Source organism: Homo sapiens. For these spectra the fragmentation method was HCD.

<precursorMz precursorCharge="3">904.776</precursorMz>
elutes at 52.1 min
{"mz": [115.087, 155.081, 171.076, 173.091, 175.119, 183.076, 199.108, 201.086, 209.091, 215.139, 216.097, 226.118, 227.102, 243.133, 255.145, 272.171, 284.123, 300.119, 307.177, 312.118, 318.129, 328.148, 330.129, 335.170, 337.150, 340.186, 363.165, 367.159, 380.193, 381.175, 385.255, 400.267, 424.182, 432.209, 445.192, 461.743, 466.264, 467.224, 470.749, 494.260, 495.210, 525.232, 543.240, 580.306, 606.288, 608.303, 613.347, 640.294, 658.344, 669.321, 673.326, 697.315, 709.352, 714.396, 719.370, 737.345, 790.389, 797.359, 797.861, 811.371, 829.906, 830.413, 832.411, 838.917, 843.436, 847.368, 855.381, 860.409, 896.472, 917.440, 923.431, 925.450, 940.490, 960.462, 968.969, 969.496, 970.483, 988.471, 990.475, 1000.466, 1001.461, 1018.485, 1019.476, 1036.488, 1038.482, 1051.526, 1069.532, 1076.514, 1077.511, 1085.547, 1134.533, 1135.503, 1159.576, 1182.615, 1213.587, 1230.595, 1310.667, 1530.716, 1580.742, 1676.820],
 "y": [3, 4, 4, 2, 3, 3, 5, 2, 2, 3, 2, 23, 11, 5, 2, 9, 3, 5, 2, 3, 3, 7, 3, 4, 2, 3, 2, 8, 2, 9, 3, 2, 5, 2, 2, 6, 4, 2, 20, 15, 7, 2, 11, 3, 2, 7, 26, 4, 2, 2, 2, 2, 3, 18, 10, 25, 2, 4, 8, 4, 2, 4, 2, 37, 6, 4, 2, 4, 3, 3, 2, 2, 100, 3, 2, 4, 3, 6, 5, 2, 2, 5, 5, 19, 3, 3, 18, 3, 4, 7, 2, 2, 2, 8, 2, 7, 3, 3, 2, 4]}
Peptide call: STEPQPGPELPPGDGALEPETPMLPR
Confidence: 0.99
PTMs: none; Calculated mass: 2711.3112 Da; Matched intensity: 71%; Protein: Reticulon-1 (RTN1, Q16799); Position in protein: 527-552; Protein's organism: Homo sapiens; Precursor neutral mass: 2711.306 Da
Annotated peaks: {"155.081": "internal-PG", "171.076": "b2-H2O", "175.119": "y1", "199.108": "internal-TP", "209.091": "internal-EP-H2O", "215.139": "internal-EL-CO", "226.118": "internal-PQ", "227.102": "internal-EP", "243.133": "internal-EL", "255.145": "y2-NH3", "272.171": "y2", "284.123": "internal-GPE", "300.119": "b3-H2O", "307.177": "y5(2+)", "318.129": "b3", "328.148": "internal-TEP", "340.186": "internal-PEL", "367.159": "internal-PPGD", "380.193": "internal-PQPG", "381.175": "internal-PGPE", "385.255": "y3", "424.182": "internal-PPGDG", "461.743": "y8-H2O(2+)", "470.749": "y8(2+)", "494.260": "internal-PGPEL", "525.232": "b5-H2O", "543.240": "b5", "606.288": "internal-PQPGPE", "613.347": "y5", "640.294": "b6", "669.321": "a7", "697.315": "b7", "714.396": "y6", "790.389": "y15(2+)", "829.906": "y16-H2O(2+)", "830.413": "y16-H2O(2+) 13C", "838.917": "y16(2+)", "843.436": "y7", "940.490": "y8", "1018.485": "b10-H2O", "1036.488": "b10", "1051.526": "y9-H2O", "1069.532": "y9", "1085.547": "y21(2+)", "1182.615": "y10", "1230.595": "b12", "1310.667": "y12", "1530.716": "b16", "1676.820": "y16"}